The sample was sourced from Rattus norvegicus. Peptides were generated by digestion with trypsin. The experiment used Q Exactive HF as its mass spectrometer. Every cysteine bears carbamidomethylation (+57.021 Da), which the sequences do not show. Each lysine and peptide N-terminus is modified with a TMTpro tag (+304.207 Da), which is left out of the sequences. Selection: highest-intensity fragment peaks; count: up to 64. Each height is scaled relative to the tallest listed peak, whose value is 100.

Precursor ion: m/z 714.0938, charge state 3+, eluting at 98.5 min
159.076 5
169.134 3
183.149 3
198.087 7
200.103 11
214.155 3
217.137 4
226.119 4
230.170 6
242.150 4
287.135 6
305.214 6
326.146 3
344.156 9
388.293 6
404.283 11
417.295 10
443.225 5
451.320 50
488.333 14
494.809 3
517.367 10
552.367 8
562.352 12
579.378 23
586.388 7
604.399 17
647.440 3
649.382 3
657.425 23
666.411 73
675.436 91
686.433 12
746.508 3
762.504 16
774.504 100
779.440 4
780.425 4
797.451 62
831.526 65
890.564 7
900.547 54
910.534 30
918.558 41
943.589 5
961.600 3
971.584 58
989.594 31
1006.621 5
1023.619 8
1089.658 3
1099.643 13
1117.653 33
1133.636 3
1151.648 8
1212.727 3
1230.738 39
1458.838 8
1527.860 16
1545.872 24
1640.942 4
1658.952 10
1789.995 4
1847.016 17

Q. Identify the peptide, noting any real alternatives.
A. VLSAVGSAQLLMSQK
Est. probability: 99%
Close rivals: none found

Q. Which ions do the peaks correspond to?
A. 451.320 (y1) | 579.378 (y2) | 666.411 (y3) | 797.451 (y4) | 910.534 (y5) | 1023.619 (y6) | 404.283 (b1) | 517.367 (b2) | 604.399 (b3) | 675.436 (b4) | 774.504 (b5) | 831.526 (b6) | 918.558 (b7) | 989.594 (b8) | 1117.653 (b9) | 1230.738 (b10) | 562.352 (y2-NH3) | 649.382 (y3-NH3) | 779.440 (y4-H2O) | 780.425 (y4-NH3) | 586.388 (b3-H2O) | 657.425 (b4-H2O) | 900.547 (b7-H2O) | 971.584 (b8-H2O) | 1099.643 (b9-H2O) | 1212.727 (b10-H2O) | 647.440 (a4) | 746.508 (a5) | 890.564 (a7) | 961.600 (a8) | 1089.658 (a9) | 159.076 (internal-SA) | 200.103 (internal-AQ) | 214.155 (internal-QL-CO) | 242.150 (internal-QL) | 287.135 (internal-SAQ) | 344.156 (internal-GSAQ) | 305.214 (tag ion)

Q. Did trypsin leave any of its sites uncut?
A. Zero missed sites.